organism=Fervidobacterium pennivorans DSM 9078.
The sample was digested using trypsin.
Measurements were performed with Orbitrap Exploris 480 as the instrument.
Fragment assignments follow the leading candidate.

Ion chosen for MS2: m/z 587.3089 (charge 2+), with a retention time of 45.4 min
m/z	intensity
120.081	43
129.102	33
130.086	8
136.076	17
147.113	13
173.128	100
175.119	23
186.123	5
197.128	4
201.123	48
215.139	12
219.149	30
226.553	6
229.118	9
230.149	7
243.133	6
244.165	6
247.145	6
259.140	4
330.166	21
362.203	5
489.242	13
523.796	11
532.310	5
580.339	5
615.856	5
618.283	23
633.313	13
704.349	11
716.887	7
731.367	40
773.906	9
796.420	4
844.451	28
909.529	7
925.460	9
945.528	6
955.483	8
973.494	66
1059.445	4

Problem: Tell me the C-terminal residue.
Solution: Arginine (R)

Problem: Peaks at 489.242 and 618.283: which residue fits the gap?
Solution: For a gap of 129.041, the match is glutamate (E), with residue mass 129.043.

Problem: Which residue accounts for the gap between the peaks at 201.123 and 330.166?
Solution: The residue matching the gap of 129.043 is glutamate (E), residue mass 129.043.

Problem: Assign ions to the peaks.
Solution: 173.128 -> a2, 175.119 -> y1, 201.123 -> b2, 215.139 -> internal EI-CO, 229.118 -> internal VE, 243.133 -> internal EI, 330.166 -> b3, 489.242 -> y4, 618.283 -> y5, 731.367 -> y6, 844.451 -> y7, 955.483 -> y8-H2O, 973.494 -> y8

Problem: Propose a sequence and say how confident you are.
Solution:
- TVEILENAER [confident]
Another precursor seems to contribute: FVETYGLNTK [z=2] - 147.113 -> y1, 247.145 -> b2, 362.203 -> y3, 532.310 -> y5, 796.420 -> y7, 925.460 -> y8